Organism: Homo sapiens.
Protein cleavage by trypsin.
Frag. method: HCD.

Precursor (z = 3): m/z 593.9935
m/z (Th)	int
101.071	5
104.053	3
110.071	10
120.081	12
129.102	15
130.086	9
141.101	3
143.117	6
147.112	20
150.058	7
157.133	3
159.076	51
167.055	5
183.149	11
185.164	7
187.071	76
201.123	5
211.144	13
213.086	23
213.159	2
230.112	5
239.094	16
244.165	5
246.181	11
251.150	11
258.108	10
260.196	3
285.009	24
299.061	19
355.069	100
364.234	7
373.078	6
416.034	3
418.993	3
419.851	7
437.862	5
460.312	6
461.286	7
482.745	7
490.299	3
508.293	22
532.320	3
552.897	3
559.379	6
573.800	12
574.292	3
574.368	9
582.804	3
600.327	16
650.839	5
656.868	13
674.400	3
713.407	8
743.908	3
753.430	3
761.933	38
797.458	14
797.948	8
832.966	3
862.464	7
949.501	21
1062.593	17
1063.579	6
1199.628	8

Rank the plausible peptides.
N[Deamidated]AAPILHLSGMDVTIVK - 99%

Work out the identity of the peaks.
104.053 = immonium M | 110.071 = immonium H | 129.102 = y1-H2O | 130.086 = y1-NH3 | 147.112 = y1 | 159.076 = a2 | 183.149 = internal PI-CO | 185.164 = internal IV-CO | 187.071 = b2 | 201.123 = internal LS | 211.144 = internal PI | 213.159 = internal IV | 230.112 = a3 | 246.181 = y2 | 251.150 = internal LH | 258.108 = b3 | 364.234 = internal ILH | 460.312 = y4 | 461.286 = internal PILH | 508.293 = y14(3+) | 559.379 = y5 | 574.368 = internal PILHL | 600.327 = y11(2+) | 656.868 = y12(2+) | 674.400 = y6 | 713.407 = y13(2+) | 753.430 = y14-NH3(2+) | 761.933 = y14(2+) | 797.458 = y15(2+) | 832.966 = y16(2+) | 862.464 = y8 | 949.501 = y9 | 1062.593 = y10 | 1199.628 = y11